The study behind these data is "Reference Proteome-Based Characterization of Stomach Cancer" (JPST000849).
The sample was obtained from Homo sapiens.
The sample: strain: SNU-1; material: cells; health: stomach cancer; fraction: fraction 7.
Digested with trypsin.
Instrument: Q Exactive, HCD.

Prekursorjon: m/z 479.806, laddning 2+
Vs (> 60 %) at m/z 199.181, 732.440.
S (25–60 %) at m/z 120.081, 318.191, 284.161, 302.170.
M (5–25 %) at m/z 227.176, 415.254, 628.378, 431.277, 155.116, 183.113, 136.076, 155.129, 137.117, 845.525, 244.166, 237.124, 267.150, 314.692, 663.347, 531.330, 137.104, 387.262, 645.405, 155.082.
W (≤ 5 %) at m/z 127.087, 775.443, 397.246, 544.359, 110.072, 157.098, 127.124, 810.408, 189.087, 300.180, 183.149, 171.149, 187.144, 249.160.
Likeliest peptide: LISTLIYK[Label:13C(6)15N(2)]
Est. probability: 0.99
Modifications: a heavy SILAC label on K8
Intensity explained: 71%
Bond coverage: 7 of 7
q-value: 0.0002
Protein match: Exportin-1 (XPO1, O14980)
Position in protein: 246-253
Species: Homo sapiens
Measured neutral mass: 957.597 Da
Ion assignments: a2 at 199.181, y6 at 732.440, y2 at 318.191, int(IST-H2O) at 284.161, int(IST) at 302.170, b2 at 227.176, b4 at 415.254, y5-NH3 at 628.378, y3 at 431.277, imm. Y at 136.076, y1 at 155.129, y1-H2O at 137.117, y7 at 845.525, y5-NH3 2+ at 314.692, a4 at 387.262, y5 at 645.405, b4-H2O at 397.246, y4 at 544.359, int(ST) at 189.087, y2-H2O at 300.180